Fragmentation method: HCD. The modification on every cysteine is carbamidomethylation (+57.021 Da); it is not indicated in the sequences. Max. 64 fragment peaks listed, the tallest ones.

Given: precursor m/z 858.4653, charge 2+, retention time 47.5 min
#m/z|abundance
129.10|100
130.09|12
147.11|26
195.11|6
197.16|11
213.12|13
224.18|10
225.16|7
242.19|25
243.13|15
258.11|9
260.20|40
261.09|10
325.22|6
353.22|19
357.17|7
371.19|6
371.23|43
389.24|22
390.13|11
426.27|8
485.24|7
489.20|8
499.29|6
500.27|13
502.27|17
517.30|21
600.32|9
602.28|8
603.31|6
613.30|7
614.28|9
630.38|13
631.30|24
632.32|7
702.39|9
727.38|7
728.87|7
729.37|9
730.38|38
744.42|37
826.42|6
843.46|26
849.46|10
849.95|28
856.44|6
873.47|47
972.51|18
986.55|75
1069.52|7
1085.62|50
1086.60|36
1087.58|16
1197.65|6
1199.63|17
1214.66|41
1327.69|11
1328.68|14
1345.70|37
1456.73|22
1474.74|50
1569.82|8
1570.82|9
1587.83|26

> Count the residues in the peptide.
Its length is 14 residues.

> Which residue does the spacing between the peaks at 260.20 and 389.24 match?
Observed difference: 129.04. Matching residue: glutamate (E). Residue mass: 129.04.

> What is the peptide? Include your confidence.
* KLEMEVLENLQELK	0.99

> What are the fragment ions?
147.11 [y1+]; 260.20 [y2+]; 389.24 [y3+]; 517.30 [y4+]; 630.38 [y5+]; 744.42 [y6+]; 873.47 [y7+]; 986.55 [y8+]; 1085.62 [y9+]; 1214.66 [y10+]; 1345.70 [y11+]; 1474.74 [y12+]; 1587.83 [y13+]; 242.19 [b2+]; 371.23 [b3+]; 502.27 [b4+]; 631.30 [b5+]; 730.38 [b6+]; 843.46 [b7+]; 972.51 [b8+]; 1199.63 [b10+]; 600.32 [b10++]; 1327.69 [b11+]; 1456.73 [b12+]; 728.87 [b12++]; 1569.82 [b13+]; 129.10 [y1-H2O+]; 130.09 [y1-NH3+]; 499.29 [y4-H2O+]; 500.27 [y4-NH3+]; 856.44 [y7-NH3+]; 1328.68 [y11-NH3+]; 224.18 [b2-H2O+]; 225.16 [b2-NH3+]; 353.22 [b3-H2O+]; 613.30 [b5-H2O+]; 614.28 [b5-NH3+]; 1069.52 [b9-NH3+]; 702.39 [a6+]; 849.46 [prec-H2O++]; 849.95 [prec-NH3++]; 243.13 [internal LE]; 258.11 [internal QE]; 261.09 [internal EM]; 357.17 [internal LEN]; 371.19 [internal LQE]; 390.13 [internal EME]; 485.24 [internal ENLQ]; 489.20 [internal EMEV]; 729.37 [b12++ 13C]; 1570.82 [b13+ 13C]